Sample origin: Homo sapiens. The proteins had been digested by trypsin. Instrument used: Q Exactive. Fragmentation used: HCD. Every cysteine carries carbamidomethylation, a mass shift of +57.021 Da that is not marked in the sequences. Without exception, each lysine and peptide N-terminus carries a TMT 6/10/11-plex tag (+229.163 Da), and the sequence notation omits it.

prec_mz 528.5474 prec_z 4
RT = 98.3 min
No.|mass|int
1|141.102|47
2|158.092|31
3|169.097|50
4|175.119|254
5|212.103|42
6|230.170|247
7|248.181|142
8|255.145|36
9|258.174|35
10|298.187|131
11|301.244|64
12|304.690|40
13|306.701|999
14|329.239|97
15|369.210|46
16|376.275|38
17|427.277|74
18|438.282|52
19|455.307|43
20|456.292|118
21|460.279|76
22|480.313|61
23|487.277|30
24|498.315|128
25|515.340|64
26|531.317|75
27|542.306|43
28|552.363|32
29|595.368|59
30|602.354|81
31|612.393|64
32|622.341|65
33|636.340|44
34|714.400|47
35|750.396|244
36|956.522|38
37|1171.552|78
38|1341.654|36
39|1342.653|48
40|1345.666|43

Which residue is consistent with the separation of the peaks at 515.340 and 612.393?
The gap amounts to 97.053; the matching residue is proline (P) at residue mass 97.053.

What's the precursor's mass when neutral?
Neutral mass: 2110.160 Da; formula: (m/z − 1.00728) × 4.

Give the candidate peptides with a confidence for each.
VMAATNRPNSIDPALRR
Probability correct: 0.99
Alternative assignments: none close

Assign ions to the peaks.
175.119 y1
515.340 y4
258.174 y4(2+)
612.393 y5
306.701 y5(2+)
329.239 b1
460.279 b2
531.317 b3
602.354 b4
487.277 b7(2+)
636.340 b10(2+)
750.396 b12(2+)
158.092 y1-17
427.277 y3-17
498.315 y4-17
595.368 y5-17
298.187 y5-17(2+)
956.522 b7-17
301.244 a1
141.102 int. PA-28
169.097 int. PA
212.103 int. PN
438.282 int. PALR
230.170 intact tag

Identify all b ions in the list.
b1, b2, b3, b4, b7, b10 and b12.